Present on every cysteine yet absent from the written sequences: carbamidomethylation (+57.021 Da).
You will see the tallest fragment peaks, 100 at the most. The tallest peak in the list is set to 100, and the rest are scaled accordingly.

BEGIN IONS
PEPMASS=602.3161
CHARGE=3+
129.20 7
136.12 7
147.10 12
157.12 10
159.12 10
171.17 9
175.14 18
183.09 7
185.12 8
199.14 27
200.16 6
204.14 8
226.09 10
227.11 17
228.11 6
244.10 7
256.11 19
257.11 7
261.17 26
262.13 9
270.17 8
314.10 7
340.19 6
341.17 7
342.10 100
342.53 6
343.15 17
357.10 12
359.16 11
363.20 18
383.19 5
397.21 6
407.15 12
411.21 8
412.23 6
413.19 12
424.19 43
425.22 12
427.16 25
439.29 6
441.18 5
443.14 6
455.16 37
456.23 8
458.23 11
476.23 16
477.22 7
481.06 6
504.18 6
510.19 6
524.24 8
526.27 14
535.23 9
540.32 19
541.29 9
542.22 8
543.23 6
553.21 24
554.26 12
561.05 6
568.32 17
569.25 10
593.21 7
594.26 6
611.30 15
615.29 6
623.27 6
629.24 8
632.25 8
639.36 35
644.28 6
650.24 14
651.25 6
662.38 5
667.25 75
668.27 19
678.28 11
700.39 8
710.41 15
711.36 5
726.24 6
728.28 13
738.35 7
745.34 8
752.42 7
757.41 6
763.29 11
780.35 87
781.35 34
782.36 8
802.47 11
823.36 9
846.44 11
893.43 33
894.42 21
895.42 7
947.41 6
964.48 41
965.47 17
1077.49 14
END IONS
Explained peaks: y(1) +K 147.10 | y(2) +G 204.14 | y(3) +G 261.17 | y(4) +Y 424.19 | y(5) +E 553.21 | y(6) +N 667.25 | y(7) +I 780.35 | y(8) +I 893.43 | y(9) +A 964.48 | y(10) +L 1077.49 | b(2) +SS 175.14 | b(6) 615.29 | b(7) +L 728.28 | y(3)-NH3 244.10 | y(4)-NH3 407.15 | y(5)-H2O 535.23 | y(6)-NH3 650.24 | y(7)-NH3 763.29 | y(9)-NH3 947.41 | b(2)-H2O 157.12 | b(3)-H2O 256.11 | b(7)-H2O 710.41 | b(8)-H2O 823.36 | imm. Y 136.12 | y(4) 13C 425.22 | y(6)-NH3 13C 651.25 | y(6) 13C 668.27 | b(7)-H2O 13C 711.36 | y(7) 13C 781.35 | y(8) 13C 894.42 | y(9) 13C 965.47
Interpretation: SSVPEDLLAIINEYGGK
Confidence: 0.99
Runners-up: none
PTMs: none
Formula: C80H129N19O28
Monoisotopic mass: 1803.9254 Da
Precursor error: +0.6 ppm
Backbone bonds with an ion: 12 of 16
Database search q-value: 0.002
Taxon: Trichodesmium erythraeum
Residues the ladder does not order: V3-D6

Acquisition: Origin (species): Trichodesmium erythraeum IMS101. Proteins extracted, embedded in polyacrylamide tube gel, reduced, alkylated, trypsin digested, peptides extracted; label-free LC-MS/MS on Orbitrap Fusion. Conditions of this sample: strain: IMS101. Digestion: trypsin. Analysis was carried out on Orbitrap Fusion. Fragment m/z values are accurate only to about 0.5.